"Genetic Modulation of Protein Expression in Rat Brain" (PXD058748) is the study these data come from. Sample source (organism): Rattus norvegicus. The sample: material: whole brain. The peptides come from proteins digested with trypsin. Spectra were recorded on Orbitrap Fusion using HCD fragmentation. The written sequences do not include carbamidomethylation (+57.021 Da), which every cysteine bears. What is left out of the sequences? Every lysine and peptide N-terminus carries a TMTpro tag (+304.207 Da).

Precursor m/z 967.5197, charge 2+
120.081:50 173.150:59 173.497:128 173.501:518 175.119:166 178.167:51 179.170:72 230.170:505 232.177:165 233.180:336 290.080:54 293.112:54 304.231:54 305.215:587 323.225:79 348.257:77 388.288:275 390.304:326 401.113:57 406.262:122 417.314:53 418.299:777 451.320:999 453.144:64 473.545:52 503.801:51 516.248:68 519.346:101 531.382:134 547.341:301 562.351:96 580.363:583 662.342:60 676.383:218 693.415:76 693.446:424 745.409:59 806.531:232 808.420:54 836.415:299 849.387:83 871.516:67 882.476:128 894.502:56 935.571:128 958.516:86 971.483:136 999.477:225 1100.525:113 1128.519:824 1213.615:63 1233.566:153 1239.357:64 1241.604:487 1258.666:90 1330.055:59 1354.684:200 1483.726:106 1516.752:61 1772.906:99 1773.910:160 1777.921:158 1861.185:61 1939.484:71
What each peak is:
451.320 y1 +K
580.363 y2 +E
693.446 y3 +I
806.531 y4 +I
935.571 y5 +E
1258.666 y7 +CY
1516.752 y9 +EE
418.299 b1 +L
547.341 b2 +E
676.383 b3 +E
836.415 b4 +C
999.477 b5 +Y
1128.519 b6 +E
1241.604 b7 +I
1354.684 b8 +I
1483.726 b9 +E
562.351 y2-H2O
390.304 a1
519.346 a2
808.420 a4
971.483 a5
1100.525 a6
1213.615 a7
958.516 parent-H2O²⁺
290.080 internal EC
293.112 internal YE
453.144 internal ECY
305.215 whole tag
Suggested sequence: LEECYEIIEK
Probability: 0.90
PTMs: only the fixed ones
Matched intensity: 63%
Bonds covered: 9 of 9